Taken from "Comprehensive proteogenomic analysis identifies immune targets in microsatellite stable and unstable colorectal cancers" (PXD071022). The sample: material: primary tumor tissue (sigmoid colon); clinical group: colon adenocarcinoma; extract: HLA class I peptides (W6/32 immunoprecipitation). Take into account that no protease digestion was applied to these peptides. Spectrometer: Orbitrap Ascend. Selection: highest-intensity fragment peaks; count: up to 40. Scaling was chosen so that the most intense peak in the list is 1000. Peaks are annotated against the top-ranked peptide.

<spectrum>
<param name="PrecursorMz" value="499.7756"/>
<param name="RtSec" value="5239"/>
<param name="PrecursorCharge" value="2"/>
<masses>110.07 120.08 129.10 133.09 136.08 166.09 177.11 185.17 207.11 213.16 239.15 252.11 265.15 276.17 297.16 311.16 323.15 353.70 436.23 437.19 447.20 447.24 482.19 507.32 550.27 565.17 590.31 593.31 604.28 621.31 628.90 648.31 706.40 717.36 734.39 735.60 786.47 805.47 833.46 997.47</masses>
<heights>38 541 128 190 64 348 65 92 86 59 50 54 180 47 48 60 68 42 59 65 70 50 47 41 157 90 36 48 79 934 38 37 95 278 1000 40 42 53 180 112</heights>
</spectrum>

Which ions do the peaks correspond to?
110.07 (H immonium), 120.08 (F immonium), 166.09 (y1), 185.17 (int LV-CO), 213.16 (int LV), 252.11 (int HN), 265.15 (y2), 311.16 (b6²⁺), 323.15 (b3), 436.23 (int AHNL), 437.19 (b4), 550.27 (b5), 593.31 (a6), 604.28 (b6-NH3), 621.31 (b6), 706.40 (a7), 717.36 (b7-NH3), 734.39 (b7), 805.47 (a8), 833.46 (b8)

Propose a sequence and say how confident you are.
NAHNLALVF
Match confidence: 0.99

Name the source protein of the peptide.
Arf-GAP with Rho-GAP domain, ANK repeat and PH domain-containing protein 2 (ARAP2, Q8WZ64), residues 1260 to 1268.

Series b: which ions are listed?
b3, b4, b5, b6, b7 and b8.